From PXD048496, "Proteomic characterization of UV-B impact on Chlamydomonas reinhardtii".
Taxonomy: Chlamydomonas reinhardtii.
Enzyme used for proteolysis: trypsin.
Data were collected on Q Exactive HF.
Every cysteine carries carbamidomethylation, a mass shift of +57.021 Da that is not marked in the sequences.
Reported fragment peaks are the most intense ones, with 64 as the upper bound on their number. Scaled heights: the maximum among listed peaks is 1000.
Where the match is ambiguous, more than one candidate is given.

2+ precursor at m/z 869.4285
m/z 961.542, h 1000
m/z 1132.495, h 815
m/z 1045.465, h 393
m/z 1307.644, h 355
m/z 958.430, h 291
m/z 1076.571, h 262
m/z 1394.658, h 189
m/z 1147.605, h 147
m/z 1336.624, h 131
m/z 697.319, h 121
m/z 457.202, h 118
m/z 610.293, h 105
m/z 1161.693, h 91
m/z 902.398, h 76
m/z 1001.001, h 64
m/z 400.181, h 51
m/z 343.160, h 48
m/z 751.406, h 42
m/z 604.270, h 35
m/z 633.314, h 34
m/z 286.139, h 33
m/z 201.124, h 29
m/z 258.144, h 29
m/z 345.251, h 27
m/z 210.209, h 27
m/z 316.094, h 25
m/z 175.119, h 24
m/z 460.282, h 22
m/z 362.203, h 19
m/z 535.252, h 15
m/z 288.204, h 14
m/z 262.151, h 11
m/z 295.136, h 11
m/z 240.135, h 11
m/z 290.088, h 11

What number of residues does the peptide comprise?
15 amino acid residues.

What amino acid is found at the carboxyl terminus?
It is arginine (R).

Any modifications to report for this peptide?
Nope.

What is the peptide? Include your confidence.
SLETCADPLQYATLR
Probability: 0.99
Other candidates: none close

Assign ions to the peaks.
{"y1": 175.119, "b2": 201.124, "y2": 288.204, "y4": 460.282, "y6": 751.406, "y8": 961.542, "y9": 1076.571, "y10": 1147.605, "y11": 1307.644}

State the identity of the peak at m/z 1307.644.
The identity of the m/z 1307.644 peak is y11: the last 11 residues (CADPLQYATLR), charge 1+.

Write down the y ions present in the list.
y1, y2, y4, y6, y8, y9, y10 and y11.

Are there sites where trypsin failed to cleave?
None.